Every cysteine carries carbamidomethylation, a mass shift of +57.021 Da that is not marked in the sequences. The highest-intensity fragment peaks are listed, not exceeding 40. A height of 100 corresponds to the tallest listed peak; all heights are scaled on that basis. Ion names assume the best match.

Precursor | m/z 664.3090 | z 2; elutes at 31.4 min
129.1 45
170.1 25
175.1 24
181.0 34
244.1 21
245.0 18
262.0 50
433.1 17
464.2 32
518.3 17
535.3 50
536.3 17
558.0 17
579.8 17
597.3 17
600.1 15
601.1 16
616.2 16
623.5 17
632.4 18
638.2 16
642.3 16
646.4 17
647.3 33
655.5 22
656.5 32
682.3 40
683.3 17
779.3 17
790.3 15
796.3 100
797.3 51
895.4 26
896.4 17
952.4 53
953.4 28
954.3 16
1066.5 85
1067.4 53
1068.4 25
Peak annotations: 175.1 = y1 +R, 464.2 = y4 +STT, 535.3 = y5 +A, 682.3 = y6 +F, 796.3 = y7 +N, 895.4 = y8 +V, 952.4 = y9 +G, 1066.5 = y10 +N, 262.0 = b2 +NM[+15.9949], 433.1 = b4 +NG, 518.3 = y5-NH3, 779.3 = y7-NH3, 244.1 = b2-H2O, 655.5 = parent-H2O²⁺, 536.3 = y5+i, 683.3 = y6+i, 797.3 = y7+i, 896.4 = y8+i, 953.4 = y9+i, 1067.4 = y10+i
Candidates, best first: {"NM[+15.9949]NGVNFASTTR": "99%"}
Formula: C53H86N18O20S | Calculated mass: 1326.5986 Da | Share of listed intensity explained: 63% | Bonds covered: 8 of 11 | Neutral mass: 1326.603 Da | Order taken from the database: N1-M2, S9-T11

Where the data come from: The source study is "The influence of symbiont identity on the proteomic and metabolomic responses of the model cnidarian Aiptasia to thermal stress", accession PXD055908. Derived from Exaiptasia diaphana. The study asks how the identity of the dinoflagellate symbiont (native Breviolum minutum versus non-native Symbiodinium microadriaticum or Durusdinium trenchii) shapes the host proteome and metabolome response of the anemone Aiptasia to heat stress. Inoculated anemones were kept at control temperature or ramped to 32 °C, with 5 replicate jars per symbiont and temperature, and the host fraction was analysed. Sample conditions: material: host tissue fraction (symbionts removed). Digestion was done with trypsin. Run on Orbitrap Fusion Lumos, fragmented with HCD. Expect fragment mass errors of up to 0.5 m/z.